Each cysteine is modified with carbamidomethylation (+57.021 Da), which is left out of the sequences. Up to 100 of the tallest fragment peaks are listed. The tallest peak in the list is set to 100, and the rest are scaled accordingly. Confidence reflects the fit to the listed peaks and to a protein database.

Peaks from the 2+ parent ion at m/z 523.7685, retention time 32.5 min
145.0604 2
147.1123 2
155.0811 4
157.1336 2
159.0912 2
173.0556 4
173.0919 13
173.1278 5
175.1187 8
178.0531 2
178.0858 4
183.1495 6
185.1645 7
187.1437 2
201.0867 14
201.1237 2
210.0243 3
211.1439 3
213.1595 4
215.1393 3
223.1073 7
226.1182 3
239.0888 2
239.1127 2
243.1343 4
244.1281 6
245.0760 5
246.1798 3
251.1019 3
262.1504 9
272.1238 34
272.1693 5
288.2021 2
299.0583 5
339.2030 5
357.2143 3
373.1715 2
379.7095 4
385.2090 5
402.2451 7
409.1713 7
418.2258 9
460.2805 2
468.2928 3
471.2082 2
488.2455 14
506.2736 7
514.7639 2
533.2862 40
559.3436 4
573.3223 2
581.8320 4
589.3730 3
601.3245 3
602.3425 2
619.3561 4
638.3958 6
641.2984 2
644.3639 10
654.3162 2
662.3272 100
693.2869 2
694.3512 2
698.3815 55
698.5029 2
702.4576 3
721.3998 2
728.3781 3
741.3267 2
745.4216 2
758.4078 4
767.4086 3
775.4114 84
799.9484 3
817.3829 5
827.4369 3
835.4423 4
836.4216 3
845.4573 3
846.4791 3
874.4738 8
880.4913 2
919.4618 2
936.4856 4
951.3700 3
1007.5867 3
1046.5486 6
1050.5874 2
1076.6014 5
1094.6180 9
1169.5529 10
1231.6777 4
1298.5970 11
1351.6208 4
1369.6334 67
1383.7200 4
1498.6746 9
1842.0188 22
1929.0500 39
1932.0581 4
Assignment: GDVLEMNIR
Certainty: 0.99
Lower-ranked matches: none close
PTMs: none | Calculated mass: 1045.5226 Da | Mass error: -0.2 ppm | Explained intensity: 37% | Backbone bonds with an ion: 7 of 8 | Measured neutral mass: 1045.522 Da
Fragment assignments: 175.1187 (y1); 288.2021 (y2); 402.2451 (y3); 533.2862 (y4); 662.3272 (y5); 775.4114 (y6); 874.4738 (y7); 173.0556 (b2); 272.1238 (b3); 385.2090 (b4); 741.3267 (b7-H2O); 145.0604 (a2); 244.1281 (a3); 357.2143 (a4); 514.7639 (precursor-H2O 2+)

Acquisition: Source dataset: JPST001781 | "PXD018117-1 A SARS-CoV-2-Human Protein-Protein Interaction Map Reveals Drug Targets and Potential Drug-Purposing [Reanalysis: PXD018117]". enzyme=trypsin. Recorded on Q Exactive Plus.